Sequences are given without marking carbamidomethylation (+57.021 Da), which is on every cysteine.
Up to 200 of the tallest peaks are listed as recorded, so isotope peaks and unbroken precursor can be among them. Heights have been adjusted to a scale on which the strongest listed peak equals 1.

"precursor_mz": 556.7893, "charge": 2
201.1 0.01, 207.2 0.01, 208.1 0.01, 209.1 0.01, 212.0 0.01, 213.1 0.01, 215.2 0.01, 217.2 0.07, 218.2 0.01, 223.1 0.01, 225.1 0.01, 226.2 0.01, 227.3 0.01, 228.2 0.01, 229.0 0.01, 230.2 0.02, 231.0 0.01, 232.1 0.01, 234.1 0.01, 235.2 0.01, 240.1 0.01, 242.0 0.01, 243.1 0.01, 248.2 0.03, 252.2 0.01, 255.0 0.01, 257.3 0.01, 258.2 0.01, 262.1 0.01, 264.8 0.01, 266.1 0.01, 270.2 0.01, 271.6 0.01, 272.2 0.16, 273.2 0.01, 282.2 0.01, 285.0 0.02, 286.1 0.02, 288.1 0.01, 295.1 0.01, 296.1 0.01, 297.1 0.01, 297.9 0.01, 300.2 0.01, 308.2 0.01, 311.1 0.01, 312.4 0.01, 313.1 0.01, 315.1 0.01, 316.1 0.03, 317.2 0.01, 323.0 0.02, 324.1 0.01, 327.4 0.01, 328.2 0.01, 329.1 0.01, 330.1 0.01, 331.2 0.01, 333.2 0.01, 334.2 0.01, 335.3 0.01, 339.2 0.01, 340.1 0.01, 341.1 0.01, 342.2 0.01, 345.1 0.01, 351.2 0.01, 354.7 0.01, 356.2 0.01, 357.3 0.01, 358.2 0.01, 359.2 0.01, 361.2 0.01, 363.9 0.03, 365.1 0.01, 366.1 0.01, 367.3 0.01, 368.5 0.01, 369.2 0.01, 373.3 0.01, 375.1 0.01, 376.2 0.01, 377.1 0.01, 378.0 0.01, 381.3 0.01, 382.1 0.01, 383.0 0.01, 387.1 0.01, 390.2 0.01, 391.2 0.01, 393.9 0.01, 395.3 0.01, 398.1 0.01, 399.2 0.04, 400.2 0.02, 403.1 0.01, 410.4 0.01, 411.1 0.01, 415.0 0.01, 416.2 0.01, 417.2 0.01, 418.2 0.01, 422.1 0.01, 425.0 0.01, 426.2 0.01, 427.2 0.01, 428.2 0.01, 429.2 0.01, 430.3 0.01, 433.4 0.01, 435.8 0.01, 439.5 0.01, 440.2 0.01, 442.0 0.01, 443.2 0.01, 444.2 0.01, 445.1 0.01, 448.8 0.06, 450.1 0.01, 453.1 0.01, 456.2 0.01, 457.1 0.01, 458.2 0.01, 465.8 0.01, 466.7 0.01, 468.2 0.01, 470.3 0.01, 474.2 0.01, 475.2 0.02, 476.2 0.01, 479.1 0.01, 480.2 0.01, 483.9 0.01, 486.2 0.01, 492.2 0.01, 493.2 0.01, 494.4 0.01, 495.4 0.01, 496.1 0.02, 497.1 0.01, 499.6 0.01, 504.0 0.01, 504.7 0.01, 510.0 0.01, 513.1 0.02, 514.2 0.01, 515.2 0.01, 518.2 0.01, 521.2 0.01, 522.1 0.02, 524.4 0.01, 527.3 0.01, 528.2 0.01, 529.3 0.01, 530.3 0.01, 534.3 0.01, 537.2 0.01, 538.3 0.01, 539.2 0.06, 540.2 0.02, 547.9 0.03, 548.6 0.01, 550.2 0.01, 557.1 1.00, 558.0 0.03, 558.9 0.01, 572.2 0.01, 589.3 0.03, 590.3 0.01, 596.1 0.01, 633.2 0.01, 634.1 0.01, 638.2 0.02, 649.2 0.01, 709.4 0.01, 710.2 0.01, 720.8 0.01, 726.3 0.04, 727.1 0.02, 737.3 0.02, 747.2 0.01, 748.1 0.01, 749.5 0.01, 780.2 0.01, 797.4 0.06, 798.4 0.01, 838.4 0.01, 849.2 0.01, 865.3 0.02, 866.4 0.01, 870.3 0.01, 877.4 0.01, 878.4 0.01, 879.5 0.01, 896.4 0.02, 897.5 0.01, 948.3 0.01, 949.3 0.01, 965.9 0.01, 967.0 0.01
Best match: SEVAHNVQTK
Certainty: 99%
Modified residues: none
Chemical formula: C46H77N15O17
Monoisotopic mass: 1111.5622 Da
Matched intensity: 21%
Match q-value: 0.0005
Source protein: Uncharacterized protein YloU (yloU, O34318)
Position in protein: 83-92
Organism: Bacillus subtilis
Measured neutral mass: 1111.564 Da
Residues the ladder does not order: T9-K10
Interpreted peaks: 217.2: b(2); 248.2: y(2); 288.1: a(3); 316.1: b(3); 363.9: y(6)^2; 376.2: y(3); 377.1: y(3)+i; 387.1: b(4); 399.2: y(7)^2; 448.8: y(8)^2; 475.2: y(4); 513.1: y(9)^2; 547.9: precursor-H2O^2; 589.3: y(5); 590.3: y(5)+i; 638.2: b(6); 726.3: y(6); 727.1: y(6)+i; 737.3: b(7); 797.4: y(7); 798.4: y(7)+i; 865.3: b(8); 866.4: b(8)+i; 896.4: y(8); 897.5: y(8)+i

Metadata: Organism: Bacillus subtilis subsp. subtilis NCIB 3610 = ATCC 6051 = DSM 10. Experimental condition: strain: NCIB 3610; material: pellicle biofilm cells; time: 32 h. For digestion, trypsin was used. Fragmentation: HCD. Fragment masses are of low resolution, good to about 0.5 m/z.